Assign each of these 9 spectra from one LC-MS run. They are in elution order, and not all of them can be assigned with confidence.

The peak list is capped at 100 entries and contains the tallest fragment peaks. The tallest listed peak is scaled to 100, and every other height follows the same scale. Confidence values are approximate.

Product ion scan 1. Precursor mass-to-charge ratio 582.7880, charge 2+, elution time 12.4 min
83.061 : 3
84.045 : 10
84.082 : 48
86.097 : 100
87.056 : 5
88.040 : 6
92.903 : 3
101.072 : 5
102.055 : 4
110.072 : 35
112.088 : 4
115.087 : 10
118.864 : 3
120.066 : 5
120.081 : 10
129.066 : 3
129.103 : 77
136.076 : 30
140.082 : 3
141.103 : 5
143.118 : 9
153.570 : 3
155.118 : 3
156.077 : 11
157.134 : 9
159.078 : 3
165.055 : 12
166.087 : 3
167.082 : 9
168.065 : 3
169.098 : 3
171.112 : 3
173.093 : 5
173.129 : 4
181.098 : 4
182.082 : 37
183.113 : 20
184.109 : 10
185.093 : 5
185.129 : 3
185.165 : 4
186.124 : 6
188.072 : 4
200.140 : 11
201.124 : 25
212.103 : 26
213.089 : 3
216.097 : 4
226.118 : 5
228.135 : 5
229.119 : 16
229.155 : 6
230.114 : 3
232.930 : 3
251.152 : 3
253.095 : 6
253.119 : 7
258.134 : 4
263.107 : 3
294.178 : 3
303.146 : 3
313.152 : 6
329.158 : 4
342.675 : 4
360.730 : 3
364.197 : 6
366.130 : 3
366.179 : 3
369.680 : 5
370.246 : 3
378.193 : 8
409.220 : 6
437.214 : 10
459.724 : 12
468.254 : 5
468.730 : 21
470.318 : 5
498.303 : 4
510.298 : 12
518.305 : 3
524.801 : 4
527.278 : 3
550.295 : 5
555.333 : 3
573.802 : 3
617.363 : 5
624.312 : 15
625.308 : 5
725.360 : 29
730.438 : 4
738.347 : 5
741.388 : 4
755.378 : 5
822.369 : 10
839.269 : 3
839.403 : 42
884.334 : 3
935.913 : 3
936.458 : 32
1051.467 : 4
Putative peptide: LDPNTNRTAY (prob. 98%)
Ions assigned: 86.097 = imm. L/I | 87.056 = imm. N | 88.040 = imm. D | 112.088 = imm. R-NH3 | 136.076 = imm. Y | 182.082 = y1+ | 201.124 = a2+ | 229.119 = b2+ | 253.119 = y2+ | 313.152 = PNT internal | 459.724 = y8-H2O++ | 468.730 = y8++ | 624.312 = y5+ | 725.360 = y6+ | 822.369 = y7-NH3+ | 839.403 = y7+ | 936.458 = y8+

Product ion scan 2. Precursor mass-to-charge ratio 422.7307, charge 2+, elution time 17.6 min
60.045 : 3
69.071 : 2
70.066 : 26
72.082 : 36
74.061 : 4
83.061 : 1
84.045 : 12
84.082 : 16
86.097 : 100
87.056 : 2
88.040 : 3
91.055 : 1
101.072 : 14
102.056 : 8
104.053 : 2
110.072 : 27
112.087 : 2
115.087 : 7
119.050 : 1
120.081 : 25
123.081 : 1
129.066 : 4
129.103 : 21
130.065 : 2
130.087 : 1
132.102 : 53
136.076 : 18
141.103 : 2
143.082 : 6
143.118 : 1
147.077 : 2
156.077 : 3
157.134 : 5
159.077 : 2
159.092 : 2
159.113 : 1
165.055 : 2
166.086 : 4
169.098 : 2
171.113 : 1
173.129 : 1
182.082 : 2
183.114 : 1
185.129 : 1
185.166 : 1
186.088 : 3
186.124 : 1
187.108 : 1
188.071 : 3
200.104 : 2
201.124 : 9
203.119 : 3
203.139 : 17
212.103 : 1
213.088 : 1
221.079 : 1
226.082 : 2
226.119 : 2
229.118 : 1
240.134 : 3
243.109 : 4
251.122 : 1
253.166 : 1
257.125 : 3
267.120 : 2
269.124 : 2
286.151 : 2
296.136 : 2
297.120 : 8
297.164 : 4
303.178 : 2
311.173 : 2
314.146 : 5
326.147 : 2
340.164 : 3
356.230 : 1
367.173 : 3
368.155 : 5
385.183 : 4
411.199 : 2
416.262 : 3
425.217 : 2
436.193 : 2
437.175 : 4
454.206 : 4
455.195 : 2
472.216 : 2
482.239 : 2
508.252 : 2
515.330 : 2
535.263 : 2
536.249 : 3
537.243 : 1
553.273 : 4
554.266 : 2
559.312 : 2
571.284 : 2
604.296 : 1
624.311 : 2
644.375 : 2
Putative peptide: QNAASVAAL (prob. 99%)
Ions assigned: 60.045 = imm. S | 72.082 = imm. V | 84.045 = imm. Q-NH3 | 86.097 = imm. L/I | 87.056 = imm. N | 101.072 = a1+ | 115.087 = AA-CO internal | 132.102 = y1+ | 143.082 = AA internal | 143.118 = VA-CO internal | 159.077 = AS internal | 159.113 = SV-CO internal | 169.098 = SV-H2O internal | 171.113 = VA internal | 185.129 = y2-H2O+ | 186.088 = NA internal | 187.108 = SV internal | 203.139 = y2+ | 226.082 = b2-NH3+ | 243.109 = b2+ | 257.125 = NAA internal | 286.151 = a3+ | 296.136 = b3-H2O+ | 297.120 = b3-NH3+ | 314.146 = b3+ | 367.173 = b4-H2O+ | 368.155 = b4-NH3+ | 385.183 = b4+ | 454.206 = b5-H2O+ | 472.216 = b5+ | 553.273 = b6-H2O+ | 571.284 = b6+ | 624.311 = b7-H2O+

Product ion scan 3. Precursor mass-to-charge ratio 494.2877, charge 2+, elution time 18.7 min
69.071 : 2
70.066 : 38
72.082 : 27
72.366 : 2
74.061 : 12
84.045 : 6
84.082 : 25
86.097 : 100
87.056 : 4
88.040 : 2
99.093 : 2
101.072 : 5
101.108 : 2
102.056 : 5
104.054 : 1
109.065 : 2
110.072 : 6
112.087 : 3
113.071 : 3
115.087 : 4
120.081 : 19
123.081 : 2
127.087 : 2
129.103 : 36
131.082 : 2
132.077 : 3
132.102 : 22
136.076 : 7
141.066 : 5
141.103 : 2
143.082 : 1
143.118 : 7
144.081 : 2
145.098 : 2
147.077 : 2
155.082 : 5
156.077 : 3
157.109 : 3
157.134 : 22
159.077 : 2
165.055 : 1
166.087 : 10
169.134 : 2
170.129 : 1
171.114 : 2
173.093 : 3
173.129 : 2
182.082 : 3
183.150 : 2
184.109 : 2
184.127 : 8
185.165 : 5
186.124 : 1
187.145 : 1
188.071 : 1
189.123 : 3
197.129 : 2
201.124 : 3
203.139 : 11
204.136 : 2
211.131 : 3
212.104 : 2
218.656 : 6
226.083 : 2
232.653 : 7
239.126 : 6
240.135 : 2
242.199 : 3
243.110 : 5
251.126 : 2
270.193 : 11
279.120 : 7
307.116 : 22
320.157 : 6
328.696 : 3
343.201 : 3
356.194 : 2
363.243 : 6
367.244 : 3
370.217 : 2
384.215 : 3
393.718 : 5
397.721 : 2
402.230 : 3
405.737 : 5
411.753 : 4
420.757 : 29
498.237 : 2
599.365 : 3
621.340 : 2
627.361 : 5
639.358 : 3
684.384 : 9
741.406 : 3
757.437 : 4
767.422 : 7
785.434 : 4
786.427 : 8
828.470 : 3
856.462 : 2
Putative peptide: RIPPYGTAL (prob. 95%)
Ions assigned: 70.066 = imm. P | 74.061 = imm. T | 86.097 = imm. L/I | 112.087 = imm. R-NH3 | 132.102 = y1+ | 136.076 = imm. Y | 203.139 = y2+ | 232.653 = b4++ | 242.199 = a2+ | 270.193 = b2+ | 343.201 = y4-H2O+ | 367.244 = b3+ | 384.215 = b7-H2O++ | 599.365 = a5+ | 627.361 = b5+ | 684.384 = b6+ | 757.437 = a7+ | 767.422 = b7-H2O+ | 785.434 = b7+ | 828.470 = a8+ | 856.462 = b8+

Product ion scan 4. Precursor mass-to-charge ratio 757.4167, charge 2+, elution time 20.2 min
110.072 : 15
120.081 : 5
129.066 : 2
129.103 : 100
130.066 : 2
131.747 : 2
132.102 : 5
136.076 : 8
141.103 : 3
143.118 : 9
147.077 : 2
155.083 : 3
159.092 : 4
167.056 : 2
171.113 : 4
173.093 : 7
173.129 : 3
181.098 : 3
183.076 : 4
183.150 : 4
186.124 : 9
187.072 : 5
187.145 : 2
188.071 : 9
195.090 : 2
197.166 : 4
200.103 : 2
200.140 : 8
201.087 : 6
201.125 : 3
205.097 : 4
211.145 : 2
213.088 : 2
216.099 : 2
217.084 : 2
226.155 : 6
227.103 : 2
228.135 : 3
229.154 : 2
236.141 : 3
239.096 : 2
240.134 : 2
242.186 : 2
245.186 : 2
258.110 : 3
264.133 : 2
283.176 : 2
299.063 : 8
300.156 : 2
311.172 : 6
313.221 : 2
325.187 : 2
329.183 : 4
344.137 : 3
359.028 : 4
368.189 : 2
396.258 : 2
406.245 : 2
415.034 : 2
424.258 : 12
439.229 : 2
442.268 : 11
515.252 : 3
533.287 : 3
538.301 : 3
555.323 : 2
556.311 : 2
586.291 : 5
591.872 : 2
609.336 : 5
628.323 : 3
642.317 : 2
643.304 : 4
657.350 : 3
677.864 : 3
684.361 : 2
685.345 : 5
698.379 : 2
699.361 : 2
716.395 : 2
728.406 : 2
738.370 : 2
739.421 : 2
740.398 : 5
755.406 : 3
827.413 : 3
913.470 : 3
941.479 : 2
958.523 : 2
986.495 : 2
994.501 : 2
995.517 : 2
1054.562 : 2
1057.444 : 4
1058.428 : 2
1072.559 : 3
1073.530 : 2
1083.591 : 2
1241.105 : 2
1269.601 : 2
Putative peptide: EAKLNAAGKEAEGIL (prob. 99%)
Ions assigned: 132.102 = y1+ | 173.093 = a2+ | 183.076 = b2-H2O+ | 200.103 = AAG internal | 201.087 = b2+ | 245.186 = y2+ | 258.110 = AEG internal | 300.156 = EGI internal | 311.172 = b3-H2O+ | 329.183 = b3+ | 424.258 = b4-H2O+ | 442.268 = b4+ | 533.287 = b11-H2O++ | 538.301 = b5-H2O+ | 556.311 = b5+ | 609.336 = b6-H2O+ | 698.379 = b7+ | 755.406 = b8+ | 958.523 = y10+ | 995.517 = b10-NH3+ | 1054.562 = y11-H2O+ | 1072.559 = y11+ | 1083.591 = b11+

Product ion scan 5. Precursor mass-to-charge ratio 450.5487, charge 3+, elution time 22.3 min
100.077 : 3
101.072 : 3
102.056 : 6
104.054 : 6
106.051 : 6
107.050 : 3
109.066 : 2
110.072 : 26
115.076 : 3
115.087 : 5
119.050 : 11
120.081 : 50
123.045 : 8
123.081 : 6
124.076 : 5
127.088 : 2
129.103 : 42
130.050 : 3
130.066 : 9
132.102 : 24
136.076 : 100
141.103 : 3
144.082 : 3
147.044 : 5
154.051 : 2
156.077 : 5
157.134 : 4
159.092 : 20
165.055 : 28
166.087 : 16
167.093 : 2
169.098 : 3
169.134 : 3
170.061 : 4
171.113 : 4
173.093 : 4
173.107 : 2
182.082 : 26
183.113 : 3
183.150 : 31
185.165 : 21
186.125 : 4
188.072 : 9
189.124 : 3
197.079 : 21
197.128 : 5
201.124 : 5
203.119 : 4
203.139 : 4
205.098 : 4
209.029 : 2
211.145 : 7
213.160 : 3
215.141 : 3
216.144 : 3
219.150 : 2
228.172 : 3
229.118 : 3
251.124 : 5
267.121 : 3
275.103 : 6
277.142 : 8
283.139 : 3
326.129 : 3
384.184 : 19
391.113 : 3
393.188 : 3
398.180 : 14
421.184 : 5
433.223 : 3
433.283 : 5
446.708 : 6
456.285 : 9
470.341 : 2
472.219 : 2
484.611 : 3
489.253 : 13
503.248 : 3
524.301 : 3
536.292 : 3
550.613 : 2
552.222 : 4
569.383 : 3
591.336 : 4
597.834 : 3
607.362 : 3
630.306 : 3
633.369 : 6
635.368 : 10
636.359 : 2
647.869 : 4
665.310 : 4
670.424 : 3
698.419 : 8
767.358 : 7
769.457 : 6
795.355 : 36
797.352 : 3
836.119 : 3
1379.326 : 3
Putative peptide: AEDRWHPLYY (prob. 85%)
Ions assigned: 102.056 = imm. E | 110.072 = imm. H | 136.076 = imm. Y | 159.092 = imm. W | 173.093 = a2+ | 182.082 = y1+ | 398.180 = b6++ | 446.708 = b7++ | 472.219 = b4+ | 503.248 = b8++ | 767.358 = a6+ | 795.355 = b6+

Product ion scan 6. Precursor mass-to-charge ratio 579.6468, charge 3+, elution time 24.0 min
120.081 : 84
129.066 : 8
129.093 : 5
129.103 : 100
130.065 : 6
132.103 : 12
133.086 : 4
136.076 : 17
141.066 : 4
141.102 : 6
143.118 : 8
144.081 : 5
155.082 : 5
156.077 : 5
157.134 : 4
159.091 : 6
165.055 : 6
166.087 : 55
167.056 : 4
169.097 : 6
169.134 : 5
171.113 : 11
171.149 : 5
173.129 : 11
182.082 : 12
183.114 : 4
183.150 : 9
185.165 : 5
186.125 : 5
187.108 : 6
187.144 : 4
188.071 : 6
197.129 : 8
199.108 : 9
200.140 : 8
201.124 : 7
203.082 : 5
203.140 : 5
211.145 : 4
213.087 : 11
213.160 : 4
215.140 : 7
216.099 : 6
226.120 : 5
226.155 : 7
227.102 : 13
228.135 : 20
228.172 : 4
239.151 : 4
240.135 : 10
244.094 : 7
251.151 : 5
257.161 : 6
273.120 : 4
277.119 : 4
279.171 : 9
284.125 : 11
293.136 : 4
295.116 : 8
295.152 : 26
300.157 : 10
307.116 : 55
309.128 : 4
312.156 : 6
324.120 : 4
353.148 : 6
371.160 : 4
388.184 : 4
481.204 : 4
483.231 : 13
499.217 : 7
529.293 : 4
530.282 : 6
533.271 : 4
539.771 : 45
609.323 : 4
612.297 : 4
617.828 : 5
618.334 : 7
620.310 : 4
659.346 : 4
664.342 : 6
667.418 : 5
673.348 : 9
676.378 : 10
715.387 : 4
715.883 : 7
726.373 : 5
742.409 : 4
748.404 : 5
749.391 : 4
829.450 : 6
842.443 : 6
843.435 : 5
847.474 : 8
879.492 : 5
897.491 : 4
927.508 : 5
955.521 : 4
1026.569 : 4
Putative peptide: KQFESKVPEGSQILF (prob. 99%)
Ions assigned: 120.081 = imm. F | 166.087 = y1+ | 239.151 = b2-H2O+ | 240.135 = b2-NH3+ | 257.161 = b2+ | 273.120 = GSQ internal | 279.171 = y2+ | 284.125 = PEG internal | 371.160 = PEGS internal | 499.217 = PEGSQ internal | 533.271 = b4+ | 609.323 = b11++ | 620.310 = b5+ | 664.342 = b12-H2O++ | 673.348 = b12++ | 748.404 = b6+ | 829.450 = b7-H2O+ | 847.474 = b7+ | 927.508 = b8-NH3+

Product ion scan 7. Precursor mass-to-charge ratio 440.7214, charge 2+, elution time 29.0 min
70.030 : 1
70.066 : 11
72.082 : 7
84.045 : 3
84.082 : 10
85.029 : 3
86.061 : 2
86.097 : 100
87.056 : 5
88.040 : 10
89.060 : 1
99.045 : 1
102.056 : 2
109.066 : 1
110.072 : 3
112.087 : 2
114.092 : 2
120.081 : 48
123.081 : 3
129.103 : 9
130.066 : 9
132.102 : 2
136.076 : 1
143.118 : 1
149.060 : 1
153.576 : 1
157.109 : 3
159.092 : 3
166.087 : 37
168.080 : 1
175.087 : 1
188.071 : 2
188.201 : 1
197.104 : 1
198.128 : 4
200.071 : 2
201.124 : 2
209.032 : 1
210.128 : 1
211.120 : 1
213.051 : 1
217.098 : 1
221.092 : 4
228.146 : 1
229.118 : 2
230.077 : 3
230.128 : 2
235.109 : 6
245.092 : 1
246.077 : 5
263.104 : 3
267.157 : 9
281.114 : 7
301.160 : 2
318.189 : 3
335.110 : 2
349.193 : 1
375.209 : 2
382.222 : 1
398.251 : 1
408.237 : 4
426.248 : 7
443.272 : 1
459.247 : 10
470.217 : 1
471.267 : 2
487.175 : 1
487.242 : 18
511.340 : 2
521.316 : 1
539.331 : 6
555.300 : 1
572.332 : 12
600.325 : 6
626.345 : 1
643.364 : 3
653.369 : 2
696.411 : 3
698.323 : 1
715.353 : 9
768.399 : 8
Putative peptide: RGSWLDF (prob. 70%)
Ions assigned: 86.097 = imm. L/I | 88.040 = imm. D | 112.087 = imm. R-NH3 | 120.081 = imm. F | 159.092 = imm. W | 166.087 = y1+ | 197.104 = b2-NH3+ | 201.124 = LD-CO internal | 229.118 = LD internal | 263.104 = y2-H2O+ | 281.114 = y2+ | 301.160 = b3+ | 459.247 = a4+ | 470.217 = b4-NH3+ | 487.242 = b4+ | 572.332 = a5+ | 600.325 = b5+ | 698.323 = b6-NH3+ | 715.353 = b6+

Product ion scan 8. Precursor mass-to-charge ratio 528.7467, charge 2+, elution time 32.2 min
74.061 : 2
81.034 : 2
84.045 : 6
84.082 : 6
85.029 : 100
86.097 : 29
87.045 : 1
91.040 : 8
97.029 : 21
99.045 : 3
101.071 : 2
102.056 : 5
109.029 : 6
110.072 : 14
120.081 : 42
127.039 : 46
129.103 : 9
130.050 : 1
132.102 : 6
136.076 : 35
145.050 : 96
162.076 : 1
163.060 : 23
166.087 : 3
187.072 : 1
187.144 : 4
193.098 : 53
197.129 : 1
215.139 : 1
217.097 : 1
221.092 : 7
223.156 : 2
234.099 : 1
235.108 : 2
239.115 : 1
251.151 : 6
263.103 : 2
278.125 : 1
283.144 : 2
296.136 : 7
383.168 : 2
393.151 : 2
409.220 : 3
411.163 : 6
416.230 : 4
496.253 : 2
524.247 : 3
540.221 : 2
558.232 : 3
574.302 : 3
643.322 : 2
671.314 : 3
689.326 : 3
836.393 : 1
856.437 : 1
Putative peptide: GYFDGTHLF (prob. 65%)
Ions assigned: 74.061 = imm. T | 86.097 = imm. L/I | 110.072 = imm. H | 120.081 = imm. F | 136.076 = imm. Y | 166.087 = y1+ | 193.098 = a2+ | 221.092 = b2+ | 278.125 = GTH-H2O internal | 296.136 = GTH internal | 409.220 = GTHL internal | 411.163 = DGTH internal | 416.230 = y3+ | 574.302 = y5+ | 671.314 = y6-H2O+ | 689.326 = y6+ | 836.393 = y7+

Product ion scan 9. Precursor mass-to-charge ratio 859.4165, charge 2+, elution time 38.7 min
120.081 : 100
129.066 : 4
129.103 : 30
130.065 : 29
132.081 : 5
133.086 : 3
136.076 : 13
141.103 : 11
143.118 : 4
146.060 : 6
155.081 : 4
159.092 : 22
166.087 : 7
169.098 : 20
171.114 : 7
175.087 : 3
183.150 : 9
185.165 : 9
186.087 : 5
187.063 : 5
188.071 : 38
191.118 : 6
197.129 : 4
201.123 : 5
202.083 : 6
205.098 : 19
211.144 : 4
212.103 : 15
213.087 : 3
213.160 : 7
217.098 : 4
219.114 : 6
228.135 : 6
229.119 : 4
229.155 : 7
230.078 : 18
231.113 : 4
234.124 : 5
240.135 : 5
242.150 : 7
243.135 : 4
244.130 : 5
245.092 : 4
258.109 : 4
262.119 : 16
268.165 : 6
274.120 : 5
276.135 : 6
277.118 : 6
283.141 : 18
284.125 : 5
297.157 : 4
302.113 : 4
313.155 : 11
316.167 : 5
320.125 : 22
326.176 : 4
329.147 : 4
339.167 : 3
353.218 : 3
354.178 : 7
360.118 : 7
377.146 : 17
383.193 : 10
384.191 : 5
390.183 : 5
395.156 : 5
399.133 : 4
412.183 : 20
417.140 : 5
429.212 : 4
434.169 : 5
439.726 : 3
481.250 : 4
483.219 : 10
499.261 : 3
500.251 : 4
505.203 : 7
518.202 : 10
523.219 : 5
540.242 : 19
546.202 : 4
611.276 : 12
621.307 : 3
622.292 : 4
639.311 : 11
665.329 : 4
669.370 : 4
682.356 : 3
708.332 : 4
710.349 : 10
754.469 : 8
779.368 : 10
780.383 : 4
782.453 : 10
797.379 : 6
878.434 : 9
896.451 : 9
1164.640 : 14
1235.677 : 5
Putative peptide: APNAEQVSVIGAFNDW (prob. 99%)
Ions assigned: 120.081 = imm. F | 141.103 = a2+ | 159.092 = imm. W | 169.098 = b2+ | 205.098 = y1+ | 242.150 = IGA internal | 276.135 = GAF internal | 283.141 = b3+ | 302.113 = y2-H2O+ | 320.125 = y2+ | 329.147 = AEQ internal | 354.178 = b4+ | 377.146 = FND internal | 412.183 = PNAE internal | 417.140 = y3-NH3+ | 434.169 = y3+ | 483.219 = b5+ | 540.242 = PNAEQ internal | 611.276 = b6+ | 639.311 = PNAEQV internal | 682.356 = a7+ | 710.349 = b7+ | 779.368 = b8-H2O+ | 797.379 = b8+ | 878.434 = b9-H2O+ | 896.451 = b9+
Likely interfering peptide: RDGVAIGLPLGDAPAFF (2+), giving 166.087 = y1+ | 313.155 = y2+ | 384.191 = y3+ | 499.261 = b5+ | 669.370 = b7+ | 782.453 = b8+ | 1164.640 = b12+ | 1235.677 = b13+

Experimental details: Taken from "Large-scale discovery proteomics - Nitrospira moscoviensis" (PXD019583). Species sampled: Nitrospira moscoviensis. Recorded for this sample: strain: M-1; genome: NZ_CP011801.1; material: cells; medium: NOB mineral salts medium with nitrite; setting: membrane bioreactor, steady state; extract: membrane protein fraction (DDM solubilised). Proteins were subjected to digestion with chymotrypsin. Instrument for these spectra: Q Exactive.